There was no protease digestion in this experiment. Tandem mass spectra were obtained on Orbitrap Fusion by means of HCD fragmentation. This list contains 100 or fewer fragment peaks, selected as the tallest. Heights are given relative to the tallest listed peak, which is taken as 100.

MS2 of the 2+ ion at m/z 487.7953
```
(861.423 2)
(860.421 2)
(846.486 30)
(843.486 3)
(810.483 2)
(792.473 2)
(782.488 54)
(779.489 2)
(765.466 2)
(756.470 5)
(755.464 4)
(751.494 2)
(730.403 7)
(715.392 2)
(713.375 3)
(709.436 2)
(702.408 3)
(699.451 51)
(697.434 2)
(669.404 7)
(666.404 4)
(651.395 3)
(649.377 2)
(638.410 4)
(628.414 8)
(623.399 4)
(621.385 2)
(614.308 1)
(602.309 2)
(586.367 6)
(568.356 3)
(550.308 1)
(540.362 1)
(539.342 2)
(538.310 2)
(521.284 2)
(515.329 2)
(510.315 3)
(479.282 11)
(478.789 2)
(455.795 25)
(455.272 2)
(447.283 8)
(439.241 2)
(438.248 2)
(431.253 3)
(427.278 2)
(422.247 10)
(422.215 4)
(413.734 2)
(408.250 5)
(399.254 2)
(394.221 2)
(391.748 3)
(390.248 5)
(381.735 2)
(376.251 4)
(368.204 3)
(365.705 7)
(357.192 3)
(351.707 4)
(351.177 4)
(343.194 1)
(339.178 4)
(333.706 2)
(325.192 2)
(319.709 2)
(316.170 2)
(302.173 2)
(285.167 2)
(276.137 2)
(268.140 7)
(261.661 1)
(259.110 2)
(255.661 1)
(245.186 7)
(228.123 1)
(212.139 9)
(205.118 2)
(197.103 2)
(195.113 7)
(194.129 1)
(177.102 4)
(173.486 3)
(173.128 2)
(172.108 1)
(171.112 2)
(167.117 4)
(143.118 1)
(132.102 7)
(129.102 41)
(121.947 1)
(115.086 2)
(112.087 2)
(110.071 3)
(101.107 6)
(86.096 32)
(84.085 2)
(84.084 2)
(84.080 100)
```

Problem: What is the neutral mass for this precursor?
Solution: That works out to 973.576 Da: (m/z − 1.00728) × 2.

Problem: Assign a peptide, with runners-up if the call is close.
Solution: KM[Oxidation]AGRAVLL (confidence 0.99)

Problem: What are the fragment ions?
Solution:
imm(K-NH3) 84.08
imm(L/I) 86.10
a1 101.11
imm(R-NH3) 112.09
y1 132.10
b2-CH4SO 212.14
y2 245.19
b2-NH3 259.11
b2 276.14
internal-AGR 285.17
b6++ 316.17
b7-NH3++ 357.19
b7++ 365.71
b8-NH3++ 413.73
b8++ 422.25
prec-CH4SO++ 455.80
prec-H2O++ 478.79
prec-NH3++ 479.28
b6-NH3 614.31
y6 628.41
b7-CH4SO 666.40
y7 699.45
a7 702.41
b7-NH3 713.38
b7 730.40
b8-CH4SO 779.49
y8-CH4SO 782.49
b8 843.49
y8 846.49

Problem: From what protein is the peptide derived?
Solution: RuvB-like 1 (RUVBL1, Q9Y265), residues 60 to 68.

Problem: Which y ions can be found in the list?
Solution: y1, y2, y6, y7 and y8.

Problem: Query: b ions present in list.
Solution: b2, b6, b7 and b8.

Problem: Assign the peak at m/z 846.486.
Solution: m/z 846.486 is due to y8, that is, the last 8 residues (MAGRAVLL), charge 1+.